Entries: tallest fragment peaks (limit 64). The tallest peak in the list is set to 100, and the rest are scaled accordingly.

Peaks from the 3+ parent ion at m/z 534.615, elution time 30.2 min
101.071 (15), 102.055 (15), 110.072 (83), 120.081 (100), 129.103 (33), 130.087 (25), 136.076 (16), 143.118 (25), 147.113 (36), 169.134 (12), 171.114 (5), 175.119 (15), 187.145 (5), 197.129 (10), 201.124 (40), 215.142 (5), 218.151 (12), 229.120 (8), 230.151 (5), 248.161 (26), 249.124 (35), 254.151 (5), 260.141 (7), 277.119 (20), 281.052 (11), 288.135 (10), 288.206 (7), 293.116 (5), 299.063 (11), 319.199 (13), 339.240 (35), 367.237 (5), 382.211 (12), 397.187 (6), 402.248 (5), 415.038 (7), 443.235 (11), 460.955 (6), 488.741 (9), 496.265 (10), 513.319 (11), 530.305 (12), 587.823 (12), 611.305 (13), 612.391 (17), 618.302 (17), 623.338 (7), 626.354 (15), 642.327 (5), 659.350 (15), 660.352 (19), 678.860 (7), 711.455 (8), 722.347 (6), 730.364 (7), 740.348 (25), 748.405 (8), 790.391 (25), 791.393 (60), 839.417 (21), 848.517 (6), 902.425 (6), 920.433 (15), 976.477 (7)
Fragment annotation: 147.113: y1 +K; 218.151: y2 +A; 319.199: y3 +T; 611.305: y5 +YE; 740.348: y6 +E; 839.417: y7 +V; 976.477: y8 +H; 488.741: y8++; 618.302: y11++ +STA; 171.114: b2 +GI; 254.151: b3 +T(-h2o); 367.237: b4 +I; 626.354: b7 +STA; 382.211: b8++ +H; 496.265: b10++ +VE; 642.327: b12++ +YE; 129.103: y1-H2O; 130.087: y1-NH3; 201.124: y2-NH3; 722.347: y6-H2O; 143.118: a2; 339.240: a4; 397.187: STAH internal; 102.055: imm. E; 110.072: imm. H; 136.076: imm. Y
Likeliest peptide: GIT(-h2o)ISTAHVEYETAK (more likely than not)
Observed mass: 1600.823 Da

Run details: Sample origin: Saccharomyces cerevisiae. Sample conditions: material: mitochondria; genotype: fmp40 deletion; method: Orbitrap Exploris 480, DDA positive mode. Protein cleavage by trypsin. The fragments were produced by HCD.